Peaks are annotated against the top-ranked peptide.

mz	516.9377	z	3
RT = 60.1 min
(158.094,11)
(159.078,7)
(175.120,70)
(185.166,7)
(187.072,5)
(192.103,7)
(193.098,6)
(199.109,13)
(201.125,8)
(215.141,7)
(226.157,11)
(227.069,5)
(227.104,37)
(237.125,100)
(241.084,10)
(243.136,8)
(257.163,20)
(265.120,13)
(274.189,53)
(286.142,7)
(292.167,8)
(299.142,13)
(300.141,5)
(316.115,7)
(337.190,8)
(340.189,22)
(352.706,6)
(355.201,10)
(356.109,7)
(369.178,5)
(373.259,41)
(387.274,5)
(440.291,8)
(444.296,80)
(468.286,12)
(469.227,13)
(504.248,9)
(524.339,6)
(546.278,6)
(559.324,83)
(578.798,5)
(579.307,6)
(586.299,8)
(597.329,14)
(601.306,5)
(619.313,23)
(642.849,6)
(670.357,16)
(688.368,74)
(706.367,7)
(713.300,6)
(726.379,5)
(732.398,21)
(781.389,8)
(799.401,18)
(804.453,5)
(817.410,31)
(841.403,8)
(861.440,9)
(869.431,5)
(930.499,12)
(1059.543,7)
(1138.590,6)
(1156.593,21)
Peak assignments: 175.120 -> y(1)+ +R, 274.189 -> y(2)+ +V, 373.259 -> y(3)+ +V, 444.296 -> y(4)+ +A, 559.324 -> y(5)+ +D, 688.368 -> y(6)+ +E, 817.410 -> y(7)+ +E, 930.499 -> y(8)+ +L, 1059.543 -> y(9)+ +E, 1156.593 -> y(10)+ +P, 578.798 -> y(10)++, 642.849 -> y(11)++ +K, 265.120 -> b(2)+ +TY, 619.313 -> b(5)+ +KPE, 732.398 -> b(6)+ +L, 861.440 -> b(7)+ +E, 158.094 -> y(1)-NH3+, 257.163 -> y(2)-NH3+, 670.357 -> y(6)-H2O+, 799.401 -> y(7)-H2O+, 1138.590 -> y(10)-H2O+, 601.306 -> b(5)-H2O+, 237.125 -> a(2)+, 159.078 -> int. DA-CO, 187.072 -> int. DA, 199.109 -> int. PE-CO, 215.141 -> int. EL-CO, 226.157 -> int. KP, 227.104 -> int. PE, 243.136 -> int. EL, 286.142 -> int. DAV, 292.167 -> int. YK, 316.115 -> int. EDA, 337.190 -> int. KPE-H2O, 340.189 -> int. PEL, 355.201 -> int. KPE, 468.286 -> int. KPEL, 713.300 -> int. PELEED
Peptide: TYKPELEEDAVVR (99%)
Elemental formula: C68H109N17O24
Explained intensity: 82%
Bond coverage: 11 of 12
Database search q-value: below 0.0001
Measured neutral mass: 1547.791 Da
Order not shown by the fragments: T1-Y2

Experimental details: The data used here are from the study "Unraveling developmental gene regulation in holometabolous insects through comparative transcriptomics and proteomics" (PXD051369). The sample is from Bombyx mori. Proteins were cut into peptides with trypsin. Acquisition: HCD on Orbitrap Exploris 480.